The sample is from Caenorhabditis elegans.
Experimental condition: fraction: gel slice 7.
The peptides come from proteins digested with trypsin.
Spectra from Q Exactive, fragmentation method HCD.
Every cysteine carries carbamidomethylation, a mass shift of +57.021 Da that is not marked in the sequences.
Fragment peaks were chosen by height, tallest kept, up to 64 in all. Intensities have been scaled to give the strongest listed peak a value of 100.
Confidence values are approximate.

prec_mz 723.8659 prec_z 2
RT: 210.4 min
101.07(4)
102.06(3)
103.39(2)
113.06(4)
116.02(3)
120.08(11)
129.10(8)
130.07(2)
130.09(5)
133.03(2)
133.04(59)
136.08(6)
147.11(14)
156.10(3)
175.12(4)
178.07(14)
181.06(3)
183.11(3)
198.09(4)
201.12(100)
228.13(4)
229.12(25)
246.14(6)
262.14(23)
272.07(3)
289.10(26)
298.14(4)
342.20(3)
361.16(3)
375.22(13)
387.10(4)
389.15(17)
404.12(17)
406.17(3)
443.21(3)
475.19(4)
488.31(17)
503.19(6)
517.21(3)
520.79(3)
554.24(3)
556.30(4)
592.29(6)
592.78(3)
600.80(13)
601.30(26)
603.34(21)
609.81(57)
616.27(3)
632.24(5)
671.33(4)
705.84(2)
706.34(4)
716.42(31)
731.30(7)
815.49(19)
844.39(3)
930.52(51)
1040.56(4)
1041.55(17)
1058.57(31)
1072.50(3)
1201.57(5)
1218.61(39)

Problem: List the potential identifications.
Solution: DICQDVLN(deam)LLDK (near certain, 99%)

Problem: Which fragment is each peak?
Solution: 201.12 (a(2)), 133.04 (imm(C(cam))), 609.81 (y(10)++), 930.52 (y(8)), 1218.61 (y(10)), 1058.57 (y(9)), 716.42 (y(6)), 601.30 (y(10)-NH3++), 289.10 (internal CQ), 229.12 (b(2)), 262.14 (y(2)), 603.34 (y(5)), 815.49 (y(7)), 389.15 (b(3)), 488.31 (y(4)), 1041.55 (y(9)-NH3), 404.12 (internal CQD), 147.11 (y(1)), 375.22 (y(3)), 600.80 (y(10)-H2O++), 129.10 (y(1)-H2O), 731.30 (b(6)), 503.19 (internal CQDV), 130.09 (y(1)-NH3), 632.24 (b(5)), 1040.56 (y(9)-H2O), 101.07 (imm(Q)), 361.16 (a(3)), 1072.50 (b(9)), 520.79 (y(9)-H2O++), 844.39 (b(7)), 517.21 (b(4)), 342.20 (internal LN(deam)L)

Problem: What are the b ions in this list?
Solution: b2, b3, b4, b5, b6, b7 and b9.

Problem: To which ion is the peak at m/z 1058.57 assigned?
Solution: Ion: y(9). m/z: 1058.57. Corresponds to the last 9 residues (QDVLNLLDK), charge 1+.

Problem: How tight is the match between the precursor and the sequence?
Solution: Error +6.9 ppm vs. calculated m/z 723.8609.